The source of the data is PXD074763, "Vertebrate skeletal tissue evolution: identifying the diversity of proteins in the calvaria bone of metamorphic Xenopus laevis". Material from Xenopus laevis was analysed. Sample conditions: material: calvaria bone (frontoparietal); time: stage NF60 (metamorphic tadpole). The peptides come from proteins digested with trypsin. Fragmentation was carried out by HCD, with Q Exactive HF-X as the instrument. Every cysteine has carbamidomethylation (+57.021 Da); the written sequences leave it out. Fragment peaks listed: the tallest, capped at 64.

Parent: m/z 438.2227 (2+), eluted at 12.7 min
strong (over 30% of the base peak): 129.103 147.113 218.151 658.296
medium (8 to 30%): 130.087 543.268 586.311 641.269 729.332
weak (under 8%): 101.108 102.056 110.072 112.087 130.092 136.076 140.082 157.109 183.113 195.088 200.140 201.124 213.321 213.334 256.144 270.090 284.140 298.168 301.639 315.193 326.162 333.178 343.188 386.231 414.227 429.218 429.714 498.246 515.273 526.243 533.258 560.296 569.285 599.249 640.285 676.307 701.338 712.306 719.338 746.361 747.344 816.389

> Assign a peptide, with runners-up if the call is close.
  RWAEDAK (0.99)

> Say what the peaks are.
ion	m/z
immonium K	101.108
immonium E	102.056
immonium R-NH3	112.087
y1-H2O	129.103
y1-NH3	130.087
y1	147.113
y2-H2O	200.140
y2-NH3	201.124
y2	218.151
a2	315.193
b2-NH3	326.162
y3	333.178
b2	343.188
a3	386.231
b3	414.227
prec-H2O²⁺	429.218
prec-NH3²⁺	429.714
a4	515.273
b4-NH3	526.243
y5	533.258
b4	543.268
b5-H2O	640.285
b5-NH3	641.269
b5	658.296
a6	701.338
b6-NH3	712.306
y6	719.338
b6	729.332

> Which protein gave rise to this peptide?
Apolipoprotein A-I L homeolog precursor (apoa1.L, Q7ZYS5), residues 123 to 129; the same sequence is also encoded elsewhere (other genes: 1).